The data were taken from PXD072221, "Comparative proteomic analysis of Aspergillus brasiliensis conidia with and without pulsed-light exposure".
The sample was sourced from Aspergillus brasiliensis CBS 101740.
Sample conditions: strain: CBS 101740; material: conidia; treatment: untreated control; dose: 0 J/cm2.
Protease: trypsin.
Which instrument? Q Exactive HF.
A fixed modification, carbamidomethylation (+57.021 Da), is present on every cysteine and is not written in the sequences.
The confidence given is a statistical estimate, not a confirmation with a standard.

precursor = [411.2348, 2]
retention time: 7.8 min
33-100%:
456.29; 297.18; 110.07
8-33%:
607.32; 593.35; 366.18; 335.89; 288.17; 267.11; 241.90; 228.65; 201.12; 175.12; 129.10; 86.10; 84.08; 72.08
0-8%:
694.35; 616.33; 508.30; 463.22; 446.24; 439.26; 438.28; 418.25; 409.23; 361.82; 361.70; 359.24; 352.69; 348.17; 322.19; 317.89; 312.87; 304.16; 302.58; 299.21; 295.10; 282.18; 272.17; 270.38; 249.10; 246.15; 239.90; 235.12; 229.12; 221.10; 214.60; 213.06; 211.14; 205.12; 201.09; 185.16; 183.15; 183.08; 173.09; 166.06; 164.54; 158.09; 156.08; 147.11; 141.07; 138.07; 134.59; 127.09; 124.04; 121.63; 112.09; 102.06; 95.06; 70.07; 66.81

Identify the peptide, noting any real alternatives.
DIHPALR (fairly high, 90%)

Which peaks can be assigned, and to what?
70.07 (immonium P) | 86.10 (immonium L/I) | 110.07 (immonium H) | 112.09 (immonium R-17) | 158.09 (y1-17) | 175.12 (y1) | 201.12 (a2) | 228.65 (y4^2+) | 229.12 (b2) | 235.12 (int(HP)) | 282.18 (int(PAL)) | 297.18 (y5^2+) | 348.17 (b3-18) | 359.24 (y3) | 366.18 (b3) | 438.28 (y4-18) | 439.26 (y4-17) | 456.29 (y4) | 593.35 (y5)

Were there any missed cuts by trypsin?
No, none.

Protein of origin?
Uncharacterized protein (ASPBRDRAFT_55129, A0A1L9UJJ8), residues 550 to 556 (other genes whose proteins hold it: 1).